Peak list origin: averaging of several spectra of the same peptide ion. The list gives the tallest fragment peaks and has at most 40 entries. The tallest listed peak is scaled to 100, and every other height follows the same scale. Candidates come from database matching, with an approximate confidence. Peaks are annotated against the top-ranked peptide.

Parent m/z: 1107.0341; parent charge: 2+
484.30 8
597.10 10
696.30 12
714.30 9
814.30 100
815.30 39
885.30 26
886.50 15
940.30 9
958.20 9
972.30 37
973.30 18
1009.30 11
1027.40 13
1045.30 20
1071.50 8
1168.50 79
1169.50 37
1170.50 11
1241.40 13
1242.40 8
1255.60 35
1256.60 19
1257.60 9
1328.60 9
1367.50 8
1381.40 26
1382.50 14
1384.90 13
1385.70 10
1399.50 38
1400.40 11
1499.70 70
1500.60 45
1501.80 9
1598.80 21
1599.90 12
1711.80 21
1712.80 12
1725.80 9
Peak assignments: y7 (814.30), y11 (1168.50), y14 (1499.70), y14 M+1 (1500.60), y7 M+1 (815.30), b14 (1399.50), y9 (972.30), y11 M+1 (1169.50), y12 (1255.60), y8 (885.30), b14-H2O (1381.40), y15 (1598.80), y16 (1711.80), b10 (1045.30), y12 M+1 (1256.60), y9 M+1 (973.30), b14-H2O M+1 (1382.50), b10-H2O (1027.40), b12 (1241.40), y15 M+1 (1599.90), y16 M+1 (1712.80), b7-H2O (696.30), b14 M+1 (1400.40), b6-H2O (597.10), b9-H2O (940.30), b7 (714.30), b9 (958.20), b13 (1328.60), b5-H2O (484.30), b12 M+1 (1242.40), y10 (1071.50)
First choice: TEDGVLVDESPVSAPLDYLHG - 0.99
Mods: none
Elemental formula: C97H149N23O36
Theoretical neutral mass: 2212.0536 Da
Explained intensity: 89%
Protein: FKBP-type peptidyl-prolyl cis-trans isomerase SlyD (slyD, P0A9K9)
Protein's organism: Escherichia coli

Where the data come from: Taxon: Escherichia coli. The technique used to fragment the peptides was CID. Low-resolution MS/MS; allow 0.5 m/z on fragment masses.